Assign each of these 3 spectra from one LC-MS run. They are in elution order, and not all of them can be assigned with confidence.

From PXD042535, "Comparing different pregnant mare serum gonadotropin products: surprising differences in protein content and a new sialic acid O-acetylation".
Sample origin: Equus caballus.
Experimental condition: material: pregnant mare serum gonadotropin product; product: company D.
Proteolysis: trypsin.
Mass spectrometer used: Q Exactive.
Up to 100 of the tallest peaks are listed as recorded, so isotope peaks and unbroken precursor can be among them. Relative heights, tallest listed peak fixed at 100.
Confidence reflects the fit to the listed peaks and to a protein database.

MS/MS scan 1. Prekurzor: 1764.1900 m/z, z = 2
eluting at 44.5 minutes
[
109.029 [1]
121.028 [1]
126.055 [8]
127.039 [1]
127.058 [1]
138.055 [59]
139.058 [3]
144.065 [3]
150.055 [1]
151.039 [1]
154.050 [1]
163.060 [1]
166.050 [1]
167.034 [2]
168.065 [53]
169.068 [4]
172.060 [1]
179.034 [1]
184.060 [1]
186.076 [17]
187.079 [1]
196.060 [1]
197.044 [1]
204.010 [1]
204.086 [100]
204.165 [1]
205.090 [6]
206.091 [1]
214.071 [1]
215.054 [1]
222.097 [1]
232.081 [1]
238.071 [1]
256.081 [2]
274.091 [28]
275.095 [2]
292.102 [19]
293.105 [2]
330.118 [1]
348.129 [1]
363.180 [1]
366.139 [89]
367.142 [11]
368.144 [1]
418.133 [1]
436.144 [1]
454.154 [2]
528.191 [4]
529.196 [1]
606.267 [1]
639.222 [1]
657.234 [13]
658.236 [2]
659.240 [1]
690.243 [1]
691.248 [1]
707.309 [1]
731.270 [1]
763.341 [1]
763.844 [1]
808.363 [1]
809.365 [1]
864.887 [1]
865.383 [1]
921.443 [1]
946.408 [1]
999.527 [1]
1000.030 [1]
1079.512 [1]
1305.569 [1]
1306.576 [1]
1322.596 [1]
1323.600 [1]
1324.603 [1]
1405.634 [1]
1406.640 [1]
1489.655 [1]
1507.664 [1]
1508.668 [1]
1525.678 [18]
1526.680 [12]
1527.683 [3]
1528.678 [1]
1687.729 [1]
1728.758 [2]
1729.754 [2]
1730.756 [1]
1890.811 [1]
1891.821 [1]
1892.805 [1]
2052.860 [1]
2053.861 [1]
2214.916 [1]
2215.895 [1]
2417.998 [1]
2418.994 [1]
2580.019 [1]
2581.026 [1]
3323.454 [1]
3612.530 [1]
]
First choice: none found

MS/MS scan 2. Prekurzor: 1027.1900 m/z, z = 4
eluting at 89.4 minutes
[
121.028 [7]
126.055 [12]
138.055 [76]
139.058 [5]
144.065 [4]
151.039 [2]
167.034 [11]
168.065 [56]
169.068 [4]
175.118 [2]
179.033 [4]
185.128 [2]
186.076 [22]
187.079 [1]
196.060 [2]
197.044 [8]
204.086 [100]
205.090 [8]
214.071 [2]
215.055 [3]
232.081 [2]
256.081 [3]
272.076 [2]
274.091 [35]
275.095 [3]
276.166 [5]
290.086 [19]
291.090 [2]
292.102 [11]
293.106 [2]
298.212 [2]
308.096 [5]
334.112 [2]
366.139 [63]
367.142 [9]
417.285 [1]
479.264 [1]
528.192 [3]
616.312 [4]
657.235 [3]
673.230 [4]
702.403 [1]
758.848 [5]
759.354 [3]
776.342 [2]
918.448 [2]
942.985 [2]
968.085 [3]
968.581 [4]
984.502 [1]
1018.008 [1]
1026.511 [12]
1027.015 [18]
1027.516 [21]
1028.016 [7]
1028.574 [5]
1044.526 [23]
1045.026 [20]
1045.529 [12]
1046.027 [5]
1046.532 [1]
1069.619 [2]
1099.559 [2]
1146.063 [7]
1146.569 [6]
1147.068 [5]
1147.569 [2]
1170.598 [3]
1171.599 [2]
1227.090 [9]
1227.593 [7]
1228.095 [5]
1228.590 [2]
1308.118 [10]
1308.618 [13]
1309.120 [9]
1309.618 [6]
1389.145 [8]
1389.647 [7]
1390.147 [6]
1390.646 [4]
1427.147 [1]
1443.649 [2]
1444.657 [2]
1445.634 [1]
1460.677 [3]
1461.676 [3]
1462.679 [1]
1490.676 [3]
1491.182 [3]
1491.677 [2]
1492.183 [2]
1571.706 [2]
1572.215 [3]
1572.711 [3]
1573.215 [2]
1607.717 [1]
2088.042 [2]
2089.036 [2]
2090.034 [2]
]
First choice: KVC[Carbamidomethyl]LDC[Carbamidomethyl]PLLAPLN[Glycan:HexNAc4Hex5NeuAc1NeuGc1]DTR - 90%
PTMs: carbamidomethylation on C3, carbamidomethylation on C6 and an N-glycan of composition HexNAc4Hex5NeuAc1NeuGc1 on N13; Monoisotopic mass: 4104.7271 Da; Order not fixed by the main ion series: K1-D5, P7-L9, P11-D14
Marked peaks: 175.118 y1, 276.166 y2, 616.312 b5, 776.342 b6, 1099.559 b9, 1170.598 b10, 138.055 HexNAc fragment oxonium, 144.065 HexNAc fragment oxonium, 168.065 HexNAc-2H2O oxonium, 186.076 HexNAc-H2O oxonium, 204.086 HexNAc oxonium, 274.091 NeuAc-H2O oxonium, 290.086 NeuGc-H2O oxonium, 292.102 NeuAc oxonium, 308.096 NeuGc oxonium, 366.139 HexHexNAc oxonium, 528.192 Hex2HexNAc oxonium, 657.235 HexHexNAcNeuAc oxonium, 942.985 Y0^2, 1044.526 Y1^2, 1146.063 Y2^2, 1227.090 Y3^2, 1308.118 Y4^2, 1389.145 Y5^2, 2088.042 Y1, 185.128 internal LA, 298.212 internal LLA, 139.058 HexNAc fragment oxonium+i, 169.068 HexNAc-2H2O oxonium+i, 187.079 HexNAc-H2O oxonium+i, 205.090 HexNAc oxonium+i, 275.095 NeuAc-H2O oxonium+i, 291.090 NeuGc-H2O oxonium+i, 293.106 NeuAc oxonium+i, 367.142 HexHexNAc oxonium+i, 1045.026 Y1^2+i, 1045.529 Y1^2+2i, 1046.027 Y1^2+3i, 1146.569 Y2^2+i, 1147.068 Y2^2+2i, 1147.569 Y2^2+3i, 1171.599 b10+i, 1227.593 Y3^2+i, 1228.095 Y3^2+2i, 1228.590 Y3^2+3i, 1308.618 Y4^2+i, 1309.120 Y4^2+2i, 1309.618 Y4^2+3i, 1389.647 Y5^2+i, 1390.147 Y5^2+2i, 1390.646 Y5^2+3i, 2089.036 Y1+i, 2090.034 Y1+2i

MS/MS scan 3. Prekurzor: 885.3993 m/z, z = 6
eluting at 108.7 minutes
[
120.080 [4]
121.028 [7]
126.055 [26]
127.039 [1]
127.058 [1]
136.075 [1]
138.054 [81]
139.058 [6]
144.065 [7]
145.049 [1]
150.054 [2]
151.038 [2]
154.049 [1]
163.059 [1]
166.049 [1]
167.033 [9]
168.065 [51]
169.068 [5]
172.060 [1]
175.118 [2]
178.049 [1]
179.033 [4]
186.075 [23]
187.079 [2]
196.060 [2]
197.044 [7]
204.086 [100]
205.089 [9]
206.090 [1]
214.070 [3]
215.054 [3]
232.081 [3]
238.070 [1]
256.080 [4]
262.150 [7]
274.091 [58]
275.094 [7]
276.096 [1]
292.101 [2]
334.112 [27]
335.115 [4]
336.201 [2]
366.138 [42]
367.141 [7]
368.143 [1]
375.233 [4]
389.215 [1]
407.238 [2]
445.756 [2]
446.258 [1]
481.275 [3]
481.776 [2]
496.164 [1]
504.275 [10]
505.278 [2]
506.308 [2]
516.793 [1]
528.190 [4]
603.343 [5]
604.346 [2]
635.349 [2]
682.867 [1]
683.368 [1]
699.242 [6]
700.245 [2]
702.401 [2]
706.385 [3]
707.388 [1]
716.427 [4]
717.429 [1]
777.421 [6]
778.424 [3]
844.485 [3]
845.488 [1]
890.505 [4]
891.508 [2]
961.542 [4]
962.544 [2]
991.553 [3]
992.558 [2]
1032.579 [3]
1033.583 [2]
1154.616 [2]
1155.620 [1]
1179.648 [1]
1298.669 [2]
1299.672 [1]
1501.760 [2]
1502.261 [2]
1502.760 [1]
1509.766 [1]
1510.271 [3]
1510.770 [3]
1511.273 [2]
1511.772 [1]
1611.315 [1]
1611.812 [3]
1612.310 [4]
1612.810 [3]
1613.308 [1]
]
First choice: VVHAVEAALAAFNAQNNGSYFQLVEISR with an N-glycan of about 2288 Da, composition not settled, taking the precursor as the M+1 isotope peak - 90%
Marked peaks: 175.118 y1, 262.150 y2, 375.233 y3, 504.275 y4, 603.343 y5, 716.427 y6, 844.485 y7, 991.553 y8, 1154.616 y9, 1298.669 y11, 336.201 b3, 407.238 b4, 506.308 b5, 635.349 b6, 706.385 b7, 777.421 b8, 890.505 b9, 445.756 b9^2, 961.542 b10, 481.275 b10^2, 1032.579 b11, 516.793 b11^2, 1179.648 b12, 682.867 b14^2, 138.054 HexNAc fragment oxonium, 144.065 HexNAc fragment oxonium, 168.065 HexNAc-2H2O oxonium, 186.075 HexNAc-H2O oxonium, 204.086 HexNAc oxonium, 274.091 NeuAc-H2O oxonium, 292.101 NeuAc oxonium, 366.138 HexHexNAc oxonium, 528.190 Hex2HexNAc oxonium, 1509.766 Y0^2, 1611.315 Y1^2, 389.215 internal FQL, 120.080 immonium F, 139.058 HexNAc fragment oxonium+i, 169.068 HexNAc-2H2O oxonium+i, 187.079 HexNAc-H2O oxonium+i, 205.089 HexNAc oxonium+i, 206.090 HexNAc oxonium+2i, 275.094 NeuAc-H2O oxonium+i, 276.096 NeuAc-H2O oxonium+2i, 367.141 HexHexNAc oxonium+i, 368.143 HexHexNAc oxonium+2i, 446.258 b9^2+i, 481.776 b10^2+i, 505.278 y4+i, 604.346 y5+i, 683.368 b14^2+i, 707.388 b7+i, 717.429 y6+i, 778.424 b8+i, 845.488 y7+i, 891.508 b9+i, 962.544 b10+i, 992.558 y8+i, 1033.583 b11+i, 1155.620 y9+i, 1299.672 y11+i, 1510.271 Y0^2+i, 1510.770 Y0^2+2i, 1511.273 Y0^2+3i, 1611.812 Y1^2+i, 1612.310 Y1^2+2i, 1612.810 Y1^2+3i